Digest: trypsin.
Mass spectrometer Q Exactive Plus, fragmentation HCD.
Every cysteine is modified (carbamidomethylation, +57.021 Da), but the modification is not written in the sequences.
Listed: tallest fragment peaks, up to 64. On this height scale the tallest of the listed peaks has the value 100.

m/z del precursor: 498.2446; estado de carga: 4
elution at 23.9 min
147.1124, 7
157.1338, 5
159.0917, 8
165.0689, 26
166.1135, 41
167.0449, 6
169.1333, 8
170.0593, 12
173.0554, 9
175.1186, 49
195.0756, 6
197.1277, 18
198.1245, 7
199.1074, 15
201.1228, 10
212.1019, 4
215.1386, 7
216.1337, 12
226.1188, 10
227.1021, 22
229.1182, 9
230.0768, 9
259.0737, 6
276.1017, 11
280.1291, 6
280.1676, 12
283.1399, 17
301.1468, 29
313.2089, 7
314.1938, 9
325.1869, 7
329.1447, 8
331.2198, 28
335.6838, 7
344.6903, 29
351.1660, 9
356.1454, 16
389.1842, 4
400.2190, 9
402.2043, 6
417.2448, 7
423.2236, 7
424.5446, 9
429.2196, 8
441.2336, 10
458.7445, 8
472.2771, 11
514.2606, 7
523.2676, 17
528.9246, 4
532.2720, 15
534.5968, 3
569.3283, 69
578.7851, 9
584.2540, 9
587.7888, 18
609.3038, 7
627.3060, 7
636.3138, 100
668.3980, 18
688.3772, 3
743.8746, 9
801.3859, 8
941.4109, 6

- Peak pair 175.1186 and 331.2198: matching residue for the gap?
  A residue mass of 156.1011, that of arginine (R), matches the observed gap of 156.1012.

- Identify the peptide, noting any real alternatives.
  M[Oxidation]QIDSKPEELDELDRR [confident]

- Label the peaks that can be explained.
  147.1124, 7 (unassigned)
157.1338, 5 (unassigned)
159.0917, 8 (unassigned)
165.0689, 26 (unassigned)
166.1135, 41 (y2++)
167.0449, 6 (unassigned)
169.1333, 8 (unassigned)
170.0593, 12 (unassigned)
173.0554, 9 (unassigned)
175.1186, 49 (y1+)
195.0756, 6 (unassigned)
197.1277, 18 (unassigned)
198.1245, 7 (internal-SK-H2O)
199.1074, 15 (internal-PE-CO)
201.1228, 10 (internal-ID-CO)
212.1019, 4 (b2-CH4SO+)
215.1386, 7 (unassigned)
216.1337, 12 (internal-SK)
226.1188, 10 (unassigned)
227.1021, 22 (internal-PE)
229.1182, 9 (internal-ID)
230.0768, 9 (unassigned)
259.0737, 6 (b2-NH3+)
276.1017, 11 (b2+)
280.1291, 6 (unassigned)
280.1676, 12 (y4++)
283.1399, 17 (unassigned)
301.1468, 29 (unassigned)
313.2089, 7 (y2-H2O+)
314.1938, 9 (y2-NH3+)
325.1869, 7 (b3-CH4SO+)
329.1447, 8 (unassigned)
331.2198, 28 (y2+)
335.6838, 7 (y5-H2O++)
344.6903, 29 (y5++)
351.1660, 9 (b6-H2O++)
356.1454, 16 (internal-PEE)
389.1842, 4 (b3+)
400.2190, 9 (unassigned)
402.2043, 6 (y6++)
417.2448, 7 (unassigned)
423.2236, 7 (unassigned)
424.5446, 9 (y10+++)
429.2196, 8 (y3-NH3+)
441.2336, 10 (unassigned)
458.7445, 8 (y7++)
472.2771, 11 (unassigned)
514.2606, 7 (y8-H2O++)
523.2676, 17 (y8++)
528.9246, 4 (unassigned)
532.2720, 15 (unassigned)
534.5968, 3 (y13+++)
569.3283, 69 (unassigned)
578.7851, 9 (y9-H2O++)
584.2540, 9 (internal-PEELD)
587.7888, 18 (y9++)
609.3038, 7 (unassigned)
627.3060, 7 (y10-H2O++)
636.3138, 100 (y10++)
668.3980, 18 (unassigned)
688.3772, 3 (y5+)
743.8746, 9 (y12++)
801.3859, 8 (y13++)
941.4109, 6 (unassigned)

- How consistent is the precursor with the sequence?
  By calculation the m/z is 498.2441, which means an error of +1.0 ppm.

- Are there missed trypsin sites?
  Total missed: 1 (after R15).